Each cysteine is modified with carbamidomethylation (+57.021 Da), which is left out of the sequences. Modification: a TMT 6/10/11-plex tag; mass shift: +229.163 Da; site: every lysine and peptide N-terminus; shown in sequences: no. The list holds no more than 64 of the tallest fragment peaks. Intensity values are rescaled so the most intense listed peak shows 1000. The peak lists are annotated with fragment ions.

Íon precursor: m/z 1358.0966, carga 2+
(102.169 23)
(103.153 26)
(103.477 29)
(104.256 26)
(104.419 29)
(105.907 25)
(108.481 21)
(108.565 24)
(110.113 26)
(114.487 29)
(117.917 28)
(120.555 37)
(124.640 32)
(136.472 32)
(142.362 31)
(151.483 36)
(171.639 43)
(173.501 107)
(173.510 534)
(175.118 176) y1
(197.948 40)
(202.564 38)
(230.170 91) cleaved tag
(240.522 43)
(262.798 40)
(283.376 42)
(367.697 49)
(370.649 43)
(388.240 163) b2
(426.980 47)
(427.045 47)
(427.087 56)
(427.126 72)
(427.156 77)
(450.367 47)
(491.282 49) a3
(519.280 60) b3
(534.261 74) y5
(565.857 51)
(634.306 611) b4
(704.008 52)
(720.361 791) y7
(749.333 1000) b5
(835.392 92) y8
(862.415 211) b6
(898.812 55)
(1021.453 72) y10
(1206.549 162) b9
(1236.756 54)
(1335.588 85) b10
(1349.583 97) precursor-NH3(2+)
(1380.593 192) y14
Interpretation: GTMDDISQEEGSSQGEDSVSGSQR
Certainty: 0.99
Molecular formula: C102[13C]4H172N31[15N]O49S; Monoisotopic mass: 2714.1776 Da; Matched intensity: 66%; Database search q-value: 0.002; Protein: Structural maintenance of chromosomes protein 1A (SMC1A, Q14683); Position in protein: 945-968; Order not shown by the fragments: G1-T2, S7-E9, G11-Q14, G15-E16, S18-V19, S20-Q23

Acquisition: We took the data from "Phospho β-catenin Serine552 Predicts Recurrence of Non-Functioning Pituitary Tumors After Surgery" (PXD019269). The sample derives from Homo sapiens. Sample details: material: pituitary tumour tissue; clinical group: non-functioning pituitary tumour; extract: TiO2 phosphopeptide enrichment; tmt channels: non-invasive/non-recurrent (126), invasive (127, 129), recurrent (130); fraction: bRPLC fraction 1. Protease: trypsin. Spectra were recorded on LTQ Orbitrap using HCD fragmentation.